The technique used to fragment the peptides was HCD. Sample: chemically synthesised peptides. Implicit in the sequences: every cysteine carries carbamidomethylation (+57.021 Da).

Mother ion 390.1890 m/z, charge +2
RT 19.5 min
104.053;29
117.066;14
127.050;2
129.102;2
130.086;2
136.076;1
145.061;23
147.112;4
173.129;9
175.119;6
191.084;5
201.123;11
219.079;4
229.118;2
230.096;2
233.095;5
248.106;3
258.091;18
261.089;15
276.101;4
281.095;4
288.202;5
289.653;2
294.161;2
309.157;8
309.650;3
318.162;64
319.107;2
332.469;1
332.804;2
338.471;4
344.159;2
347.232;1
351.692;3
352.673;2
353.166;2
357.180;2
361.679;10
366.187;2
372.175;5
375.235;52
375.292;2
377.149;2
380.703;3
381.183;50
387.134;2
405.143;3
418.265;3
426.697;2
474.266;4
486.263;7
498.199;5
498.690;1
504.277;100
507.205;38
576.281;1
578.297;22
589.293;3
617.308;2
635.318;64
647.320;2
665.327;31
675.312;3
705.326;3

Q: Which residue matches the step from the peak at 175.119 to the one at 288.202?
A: Observed difference: 113.083. Matching residue: leucine or isoleucine (L/I). Residue mass: 113.084.

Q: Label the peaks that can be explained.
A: 175.12 = y1 +R; 288.20 = y2 +I; 375.24 = y3 +S; 504.28 = y4 +E; 635.32 = y5 +M; 318.16 = y5^2; 361.68 = y6^2 +S; 145.06 = b2 +GS; 276.10 = b3 +M; 405.14 = b4 +E; 486.26 = y4-H2O; 617.31 = y5-H2O; 309.16 = y5-H2O^2; 309.65 = y5-NH3^2; 705.33 = y6-NH3; 352.67 = y6-H2O^2; 353.17 = y6-NH3^2; 127.05 = b2-H2O; 258.09 = b3-H2O; 387.13 = b4-H2O; 117.07 = a2; 248.11 = a3; 377.15 = a4; 381.18 = precursor-H2O^2; 191.08 = internal-SM-CO; 219.08 = internal-SM; 233.10 = internal-ME-CO; 261.09 = internal-ME; 104.05 = imm(M)

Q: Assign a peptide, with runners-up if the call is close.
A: GSMESIR
Probability correct: 99%
Other possibilities: none found
Likely also present: LSCASIK (2+), giving 147.11 = y1; 201.12 = b2; 347.23 = y3; 418.27 = y4; 578.30 = y5; 665.33 = y6